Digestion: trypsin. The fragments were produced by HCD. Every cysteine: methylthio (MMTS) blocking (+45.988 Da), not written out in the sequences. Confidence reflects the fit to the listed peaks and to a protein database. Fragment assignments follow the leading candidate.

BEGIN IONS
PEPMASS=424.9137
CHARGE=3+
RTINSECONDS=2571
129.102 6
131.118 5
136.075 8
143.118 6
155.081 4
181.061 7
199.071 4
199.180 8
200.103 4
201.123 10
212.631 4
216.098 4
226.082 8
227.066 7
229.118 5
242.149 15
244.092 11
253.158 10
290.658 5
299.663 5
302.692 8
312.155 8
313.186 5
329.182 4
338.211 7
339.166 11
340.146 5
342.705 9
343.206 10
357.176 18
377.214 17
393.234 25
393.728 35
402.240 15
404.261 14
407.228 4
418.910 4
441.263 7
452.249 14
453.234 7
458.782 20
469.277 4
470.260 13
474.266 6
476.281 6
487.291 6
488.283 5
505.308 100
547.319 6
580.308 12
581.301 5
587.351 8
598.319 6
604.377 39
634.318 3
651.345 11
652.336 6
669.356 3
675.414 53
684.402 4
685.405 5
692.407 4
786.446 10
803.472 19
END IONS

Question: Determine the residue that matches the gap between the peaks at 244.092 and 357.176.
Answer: The observed gap, 113.084, agrees with the residue mass of leucine or isoleucine (L/I), 113.084.

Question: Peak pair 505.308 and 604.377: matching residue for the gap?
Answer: The spacing comes out at 99.069. That corresponds to valine (V), residue mass 99.068.

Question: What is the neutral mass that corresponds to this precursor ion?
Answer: 1271.719 Da, which is the difference m/z − 1.00728 multiplied by 3.

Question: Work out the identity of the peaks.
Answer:
y3+ 404.261
y4+ 505.308
y4++ 253.158
y5+ 604.377
y5++ 302.692
y6+ 675.414
y6++ 338.211
y7+ 803.472
y7++ 402.240
y8++ 458.782
b2+ 244.092
b3+ 357.176
b4+ 470.260
b5+ 598.319
b6+ 669.356
y1-H2O+ 129.102
y4-NH3+ 488.283
y5-NH3+ 587.351
y7-NH3+ 786.446
y7-H2O++ 393.234
y7-NH3++ 393.728
b2-H2O+ 226.082
b2-NH3+ 227.066
b3-H2O+ 339.166
b3-NH3+ 340.146
b4-H2O+ 452.249
b4-NH3+ 453.234
b5-H2O+ 580.308
b6-H2O+ 651.345
b6-NH3+ 652.336
a2+ 216.098
a3+ 329.182
p-H2O+++ 418.910
internal-QA 200.103
internal-VT 201.123
internal-DI 229.118
internal-IQ 242.149
internal-IQA 313.186

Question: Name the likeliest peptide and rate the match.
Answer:
1. QDIIQAVTTRK - 99%